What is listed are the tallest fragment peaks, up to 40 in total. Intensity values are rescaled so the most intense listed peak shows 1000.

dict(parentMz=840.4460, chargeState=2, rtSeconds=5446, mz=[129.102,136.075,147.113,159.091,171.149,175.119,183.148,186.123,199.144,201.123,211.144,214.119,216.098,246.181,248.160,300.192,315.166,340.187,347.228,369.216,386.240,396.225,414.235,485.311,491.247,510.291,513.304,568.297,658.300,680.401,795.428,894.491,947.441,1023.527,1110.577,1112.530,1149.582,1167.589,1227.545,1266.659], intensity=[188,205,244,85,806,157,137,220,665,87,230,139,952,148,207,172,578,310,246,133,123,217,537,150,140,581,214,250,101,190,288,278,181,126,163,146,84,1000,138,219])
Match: VVTNVGSEVDAVYTVK
Assignment confidence: near certain, 99%
PTMs: none | Precursor error: -0.2 ppm | Cleavages seen: 13 of 15 | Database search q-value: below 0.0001 | Protein: Subtilisin-like protease SBT1.4 (LOC100796787, I1KHC9) | Residues: 690-705 | Measured neutral mass: 1678.877 Da | Order not fixed by the main ion series: A11-V12
Fragment assignments:
129.102,y1-H2O
136.075,imm Y
147.113,y1
171.149,a2
186.123,internal NV-CO
199.144,b2
201.123,internal VT
214.119,internal NV
216.098,internal TN
246.181,y2
300.192,b3
315.166,internal VTN
347.228,y3
386.240,a4
396.225,b4-H2O
414.235,b4
485.311,a5
510.291,y4
513.304,b5
680.401,y6
795.428,y7
894.491,y8
1023.527,y9
1110.577,y10
1149.582,y11-H2O
1167.589,y11
1266.659,y12

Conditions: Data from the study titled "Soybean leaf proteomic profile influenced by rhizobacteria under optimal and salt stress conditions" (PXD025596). The material is from Glycine max. Leaf protein extracted with a plant total protein kit after methanol/acetone washes, tryptic digestion, shotgun LC-MS/MS on Orbitrap, Mascot search against soybean RefSeq. Sample details: material: leaf; setting: growth chamber, vermiculite; time: 28 days after planting. Enzymatic digestion was performed using trypsin. For these measurements the instrument was Q Exactive HF.